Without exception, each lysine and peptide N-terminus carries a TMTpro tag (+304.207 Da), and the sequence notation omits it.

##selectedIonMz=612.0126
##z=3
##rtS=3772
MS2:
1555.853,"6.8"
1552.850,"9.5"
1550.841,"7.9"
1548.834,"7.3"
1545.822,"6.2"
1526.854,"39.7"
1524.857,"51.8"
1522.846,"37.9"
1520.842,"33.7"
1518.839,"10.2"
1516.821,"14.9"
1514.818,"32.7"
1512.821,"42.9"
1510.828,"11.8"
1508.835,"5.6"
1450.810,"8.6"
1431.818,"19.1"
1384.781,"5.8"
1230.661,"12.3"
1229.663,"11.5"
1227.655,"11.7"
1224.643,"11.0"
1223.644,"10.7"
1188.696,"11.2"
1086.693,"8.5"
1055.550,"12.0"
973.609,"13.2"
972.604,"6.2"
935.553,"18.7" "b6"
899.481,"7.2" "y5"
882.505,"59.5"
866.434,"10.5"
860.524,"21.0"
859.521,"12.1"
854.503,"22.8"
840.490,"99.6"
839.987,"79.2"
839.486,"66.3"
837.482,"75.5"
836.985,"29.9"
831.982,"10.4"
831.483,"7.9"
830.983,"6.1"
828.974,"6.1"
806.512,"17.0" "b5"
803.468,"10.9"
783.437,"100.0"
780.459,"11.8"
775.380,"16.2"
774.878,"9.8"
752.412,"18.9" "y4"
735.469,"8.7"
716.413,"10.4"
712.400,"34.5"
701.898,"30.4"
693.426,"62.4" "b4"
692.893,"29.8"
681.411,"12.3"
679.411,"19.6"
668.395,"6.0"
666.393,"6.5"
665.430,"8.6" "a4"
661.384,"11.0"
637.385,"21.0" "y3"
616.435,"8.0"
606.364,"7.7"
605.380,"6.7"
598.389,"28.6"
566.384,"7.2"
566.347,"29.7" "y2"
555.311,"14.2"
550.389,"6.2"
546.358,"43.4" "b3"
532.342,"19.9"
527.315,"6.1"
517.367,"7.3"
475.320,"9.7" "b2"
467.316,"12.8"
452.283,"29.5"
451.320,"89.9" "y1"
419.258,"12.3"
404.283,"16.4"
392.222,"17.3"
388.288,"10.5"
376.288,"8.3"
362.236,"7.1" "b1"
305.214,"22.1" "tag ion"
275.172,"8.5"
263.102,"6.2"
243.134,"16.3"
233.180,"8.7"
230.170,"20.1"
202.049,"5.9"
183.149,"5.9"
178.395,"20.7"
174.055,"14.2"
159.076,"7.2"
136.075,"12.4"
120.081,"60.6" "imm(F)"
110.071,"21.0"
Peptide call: GIAFLEFDADK (confident)
Mods: only the fixed ones
Intensity explained: 20%
Backbone bonds with an ion: 10 of 10
From protein: Nucleolar protein 6 (NOP6, Q07623)
Location: 113-123
Taxon: Saccharomyces cerevisiae
Neutral mass: 1833.016 Da

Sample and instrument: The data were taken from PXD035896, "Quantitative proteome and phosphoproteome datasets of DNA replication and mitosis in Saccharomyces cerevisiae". organism=Saccharomyces cerevisiae. Cells harvested by centrifugation, rinsed with 20% TCA, digested, TMT-labelled and multiplexed; proteome and phosphopeptide-enriched fractions analysed on Orbitrap Fusion Lumos and Orbitrap Eclipse. Sample details: strain: W303; material: cells; genotype: wild type; medium: YEPD (yeast extract, peptone, glucose); method: TMT isobaric labelling. Protease used: trypsin. MS/MS fragmentation: HCD.